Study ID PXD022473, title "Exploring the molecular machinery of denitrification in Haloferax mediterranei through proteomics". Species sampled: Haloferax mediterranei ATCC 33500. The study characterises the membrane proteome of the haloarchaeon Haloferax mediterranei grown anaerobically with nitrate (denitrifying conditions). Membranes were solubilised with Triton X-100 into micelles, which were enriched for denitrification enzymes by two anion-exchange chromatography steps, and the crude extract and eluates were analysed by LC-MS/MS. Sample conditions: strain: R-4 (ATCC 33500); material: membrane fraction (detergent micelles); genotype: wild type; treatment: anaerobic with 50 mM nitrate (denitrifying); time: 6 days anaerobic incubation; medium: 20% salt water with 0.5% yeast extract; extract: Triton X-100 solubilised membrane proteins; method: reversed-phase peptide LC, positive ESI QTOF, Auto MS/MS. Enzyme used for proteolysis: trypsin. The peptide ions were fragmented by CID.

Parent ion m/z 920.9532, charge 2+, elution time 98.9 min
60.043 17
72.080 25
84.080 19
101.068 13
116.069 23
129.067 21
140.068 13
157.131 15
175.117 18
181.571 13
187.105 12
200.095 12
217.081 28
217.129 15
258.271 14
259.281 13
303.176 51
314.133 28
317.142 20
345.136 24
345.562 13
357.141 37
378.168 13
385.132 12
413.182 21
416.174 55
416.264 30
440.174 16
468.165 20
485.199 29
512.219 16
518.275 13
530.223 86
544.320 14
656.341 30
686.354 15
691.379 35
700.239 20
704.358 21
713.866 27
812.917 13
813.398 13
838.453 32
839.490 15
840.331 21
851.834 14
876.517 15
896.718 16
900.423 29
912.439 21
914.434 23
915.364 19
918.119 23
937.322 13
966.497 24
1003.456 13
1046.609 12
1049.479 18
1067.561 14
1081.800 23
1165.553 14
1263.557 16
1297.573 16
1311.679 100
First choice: SEQANPFTQFFQLQR
Match confidence: secure
PTMs: none; Error: +0.8 ppm; Matched intensity: 46%; Bond coverage: 12 of 14; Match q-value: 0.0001; From protein: PHA granule-associated protein PhaP (phaP, I3R9Z2); Location: 2-16; Taxon: Haloferax mediterranei; Observed mass: 1839.892 Da; Order not shown by the fragments: S1-E2, P6-F7
Explained peaks: y1 = 175.12; y2 = 303.18; y3 = 416.26; y4 = 544.32; y5 = 691.38; y6 = 838.45; y7 = 966.50; y8 = 1067.56; y10 = 1311.68; y10++ = 656.34; y13++ = 812.92; b2 = 217.08; b3 = 345.14; b4 = 416.17; b5 = 530.22; b9 = 1003.46; b11 = 1297.57; y11-H2O++ = 704.36; b5-H2O = 512.22; a3 = 317.14; precursor-NH3++ = 912.44